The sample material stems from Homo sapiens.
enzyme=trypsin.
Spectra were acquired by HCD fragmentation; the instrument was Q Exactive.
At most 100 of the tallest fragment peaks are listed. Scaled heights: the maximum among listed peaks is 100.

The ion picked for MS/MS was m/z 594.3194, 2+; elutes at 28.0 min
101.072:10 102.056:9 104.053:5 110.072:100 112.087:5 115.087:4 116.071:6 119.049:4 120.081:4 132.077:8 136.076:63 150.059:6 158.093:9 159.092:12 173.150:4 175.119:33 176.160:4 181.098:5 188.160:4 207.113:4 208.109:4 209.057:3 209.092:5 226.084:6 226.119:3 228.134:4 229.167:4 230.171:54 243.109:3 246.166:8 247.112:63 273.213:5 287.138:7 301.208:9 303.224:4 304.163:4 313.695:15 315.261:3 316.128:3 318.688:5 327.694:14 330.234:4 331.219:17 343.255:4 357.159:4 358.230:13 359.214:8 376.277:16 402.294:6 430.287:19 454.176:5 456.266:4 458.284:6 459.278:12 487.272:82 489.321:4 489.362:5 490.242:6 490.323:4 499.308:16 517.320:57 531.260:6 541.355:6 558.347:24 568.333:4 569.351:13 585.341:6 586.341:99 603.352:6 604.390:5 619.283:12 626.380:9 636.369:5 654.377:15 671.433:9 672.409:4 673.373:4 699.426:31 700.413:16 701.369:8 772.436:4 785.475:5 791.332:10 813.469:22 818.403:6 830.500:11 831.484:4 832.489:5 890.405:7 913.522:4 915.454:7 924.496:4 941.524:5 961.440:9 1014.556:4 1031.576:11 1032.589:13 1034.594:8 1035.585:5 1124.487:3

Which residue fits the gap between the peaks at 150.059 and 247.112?
Taking the difference yields 97.053, in agreement with proline (P), residue mass 97.053.

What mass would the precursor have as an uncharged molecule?
Applying (m/z − 1.00728) × 2 yields 1186.624 Da.

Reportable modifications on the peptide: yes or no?
The answer is yes: a TMT 6/10/11-plex tag on the N-terminus.

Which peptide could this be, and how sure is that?
1) [TMT6plex]-AGEVINQPM (prob. 99%)

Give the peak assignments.
101.07,Q immonium
102.06,E immonium
104.05,M immonium
150.06,y1
230.17,whole tag
247.11,y2
273.21,a1
301.21,b1
330.23,a2
357.16,y3-H2O
358.23,b2
459.28,a3
487.27,b3
558.35,a4
568.33,b4-H2O
586.34,b4
671.43,a5
699.43,b5
701.37,y6
785.48,a6
813.47,b6
924.50,b7-NH3
941.52,b7

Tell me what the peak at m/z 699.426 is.
The ion b5 gives the peak at m/z 699.426; it corresponds to the first 5 residues (AGEVI), charge 1+.

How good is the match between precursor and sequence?
Since the calculated m/z is 594.3182, the error works out to +2.0 ppm.

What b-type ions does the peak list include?
b1, b2, b3, b4, b5, b6 and b7.